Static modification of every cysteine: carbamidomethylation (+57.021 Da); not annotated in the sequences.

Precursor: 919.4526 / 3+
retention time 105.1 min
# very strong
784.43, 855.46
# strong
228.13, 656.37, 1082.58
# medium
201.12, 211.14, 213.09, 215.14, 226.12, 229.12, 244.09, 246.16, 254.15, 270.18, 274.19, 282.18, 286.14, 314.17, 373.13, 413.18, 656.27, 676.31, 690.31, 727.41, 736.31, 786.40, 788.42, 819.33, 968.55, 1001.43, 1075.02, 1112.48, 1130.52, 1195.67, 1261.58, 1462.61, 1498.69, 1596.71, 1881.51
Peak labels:
246.16: y2+ +AR
656.37: y6+
727.41: y7+ +A
784.43: y8+ +G
855.46: y9+ +A
968.55: y10+ +L
1082.58: y11+ +N
1195.67: y12+ +I
244.09: b3+ +DAG
656.27: b6+ +PWE
819.33: b7+ +Y
1462.61: b14+
1001.43: b9-H2O+
201.12: int(SL)
211.14: int(PI)
226.12: int(AGP)
228.13: int(IN)
282.18: int(API)
286.14: int(DAV)
314.17: int(IAE)
373.13: int(EGAD)
413.18: int(PWE)
Interpretation: DAGPWEYSLEGADAVINLAGAPIAEAR [90%]
Modified residues: none
Theoretical neutral mass: 2755.3453 Da
Precursor error: -3.4 ppm
Matched intensity: 74%
Backbone bonds with an ion: 12 of 26
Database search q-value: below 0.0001
Observed mass: 2755.336 Da
Order not fixed by the main ion series: D1-G3, P4-E6, S8-A14, P22-E25, A26-R27

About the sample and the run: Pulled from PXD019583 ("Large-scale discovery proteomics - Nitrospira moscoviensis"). The analysed material came from Nitrospira moscoviensis. Recorded for this sample: run type: fraction series; strain: M-1; genome: NZ_CP011801.1; material: cells; medium: NOB mineral salts medium with nitrite; setting: membrane bioreactor, steady state; extract: soluble protein fraction, high pH reversed-phase fractionated; fraction: high pH fraction 6. Protease for the digest: trypsin. Run on Q Exactive.